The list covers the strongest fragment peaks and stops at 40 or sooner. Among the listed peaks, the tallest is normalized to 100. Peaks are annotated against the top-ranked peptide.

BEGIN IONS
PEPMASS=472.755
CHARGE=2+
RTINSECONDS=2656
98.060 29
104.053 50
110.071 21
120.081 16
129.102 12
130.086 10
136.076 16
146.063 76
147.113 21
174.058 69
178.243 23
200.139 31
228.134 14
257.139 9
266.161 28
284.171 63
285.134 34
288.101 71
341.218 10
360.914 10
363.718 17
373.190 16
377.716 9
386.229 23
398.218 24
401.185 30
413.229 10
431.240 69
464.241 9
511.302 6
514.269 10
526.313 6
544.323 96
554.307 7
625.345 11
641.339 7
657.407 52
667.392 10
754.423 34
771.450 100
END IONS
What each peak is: 147.113 = y1+ +K, 284.171 = y2+ +H, 431.240 = y3+ +F, 544.323 = y4+ +I, 657.407 = y5+ +L, 771.450 = y6+ +N, 386.229 = y6++, 174.058 = b1+ +(ac)-M, 288.101 = b2+ +N, 401.185 = b3+ +L, 514.269 = b4+ +I, 129.102 = y1-H2O+, 130.086 = y1-NH3+, 266.161 = y2-H2O+, 413.229 = y3-H2O+, 526.313 = y4-H2O+, 754.423 = y6-NH3+, 377.716 = y6-NH3++, 146.063 = a1+, 373.190 = a3+, 464.241 = parent-NH3++, 200.139 = NL-CO internal, 228.134 = NL internal, 257.139 = FH-CO internal, 285.134 = FH internal, 341.218 = NLI internal, 398.218 = IFH internal, 511.302 = LIFH internal, 104.053 = immonium M, 110.071 = immonium H, 120.081 = immonium F
Best match: (ac)-MNLIFHK 0.99
Modified residues: acetylation on the N-terminus
Chemical formula: C44H69N11O10S
Monoisotopic mass: 943.4950 Da
Matched intensity: 89%
Observed mass: 943.495 Da
Residues the ladder does not order: none

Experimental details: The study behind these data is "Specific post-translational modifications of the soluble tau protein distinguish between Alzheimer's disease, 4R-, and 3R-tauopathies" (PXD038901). The origin of the sample is Homo sapiens. Sample conditions: material: post mortem brain cortex. Enzyme used for proteolysis: trypsin. Fragmentation: HCD; instrument: Orbitrap Fusion Lumos.